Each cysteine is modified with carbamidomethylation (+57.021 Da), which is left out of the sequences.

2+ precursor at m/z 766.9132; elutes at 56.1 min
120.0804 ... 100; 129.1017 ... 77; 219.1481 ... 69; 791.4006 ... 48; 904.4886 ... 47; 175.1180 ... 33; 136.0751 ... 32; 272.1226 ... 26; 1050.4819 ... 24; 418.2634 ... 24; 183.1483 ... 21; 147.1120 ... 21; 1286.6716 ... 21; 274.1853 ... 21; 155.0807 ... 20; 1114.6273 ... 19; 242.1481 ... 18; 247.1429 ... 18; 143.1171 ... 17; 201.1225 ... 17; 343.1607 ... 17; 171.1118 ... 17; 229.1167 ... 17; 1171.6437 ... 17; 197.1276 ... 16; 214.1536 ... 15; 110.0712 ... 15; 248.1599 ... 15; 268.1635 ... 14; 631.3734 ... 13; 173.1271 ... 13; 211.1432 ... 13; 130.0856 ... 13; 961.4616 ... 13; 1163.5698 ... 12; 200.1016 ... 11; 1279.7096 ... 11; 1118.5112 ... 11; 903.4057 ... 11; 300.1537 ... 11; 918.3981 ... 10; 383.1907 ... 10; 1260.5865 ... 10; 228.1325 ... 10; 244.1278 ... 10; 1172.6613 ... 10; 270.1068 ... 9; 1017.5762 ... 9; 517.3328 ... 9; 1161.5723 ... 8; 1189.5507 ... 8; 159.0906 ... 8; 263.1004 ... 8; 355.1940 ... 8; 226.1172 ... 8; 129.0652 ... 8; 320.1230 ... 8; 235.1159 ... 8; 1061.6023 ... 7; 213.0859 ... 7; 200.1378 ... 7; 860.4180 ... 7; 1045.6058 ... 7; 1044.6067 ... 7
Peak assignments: 120.0804 is imm(F) | 129.1017 is y1-H2O | 219.1481 is a2 | 791.4006 is y7 | 904.4886 is y8 | 418.2634 is y4 | 147.1120 is y1 | 1286.6716 is y12 | 1114.6273 is y10 | 247.1429 is b2 | 1171.6437 is y11 | 248.1599 is y2 | 268.1635 is int(GPI) | 631.3734 is y6 | 130.0856 is y1-NH3 | 383.1907 is int(DGPI) | 270.1068 is int(DGP) | 1017.5762 is y9 | 517.3328 is y5 | 320.1230 is int(FDG)
Candidate: VFDGPIICNVGLTK, 0.99
Modified residues: only the fixed ones
Calculated mass: 1531.8069 Da
Precursor neutral mass: 1531.812 Da
Order not fixed by the main ion series: V1-F2, G11-L12

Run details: Material from Phaeodactylum tricornutum was analysed. Sample conditions: material: cells. Protease: trypsin. Instrument for these spectra: Q Exactive Plus.